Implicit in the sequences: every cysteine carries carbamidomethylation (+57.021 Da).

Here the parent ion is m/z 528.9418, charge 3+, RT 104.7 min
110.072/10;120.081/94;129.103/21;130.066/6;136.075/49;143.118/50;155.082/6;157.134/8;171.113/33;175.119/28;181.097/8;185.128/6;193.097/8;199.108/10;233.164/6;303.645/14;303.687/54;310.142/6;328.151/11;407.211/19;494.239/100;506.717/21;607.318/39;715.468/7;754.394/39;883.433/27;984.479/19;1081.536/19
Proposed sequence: GLIGYPTEFLSMTR (very strong)
Mods: none
Chemical formula: C72H113N17O21S
Mass error: +1.1 ppm
Matched intensity: 77%
Bonds covered: 9 of 13
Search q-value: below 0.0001
Precursor neutral mass: 1583.804 Da
Residues the ladder does not order: G1-L2, I3-Y5, M12-T13
Fragment ions: 120.081 [immonium F], 136.075 [immonium Y], 143.118 [a2], 171.113 [b2], 175.119 [y1], 181.097 [PT-H2O internal], 199.108 [PT internal], 310.142 [PTE-H2O internal], 328.151 [PTE internal], 407.211 [y3], 494.239 [y4], 607.318 [y5], 754.394 [y6], 883.433 [y7], 984.479 [y8], 1081.536 [y9]

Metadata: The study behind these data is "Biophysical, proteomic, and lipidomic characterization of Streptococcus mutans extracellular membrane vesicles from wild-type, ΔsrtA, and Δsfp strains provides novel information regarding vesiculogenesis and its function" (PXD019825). This sample is of Streptococcus mutans serotype C origin. Protease for the digest: trypsin. Instrument = Q Exactive HF.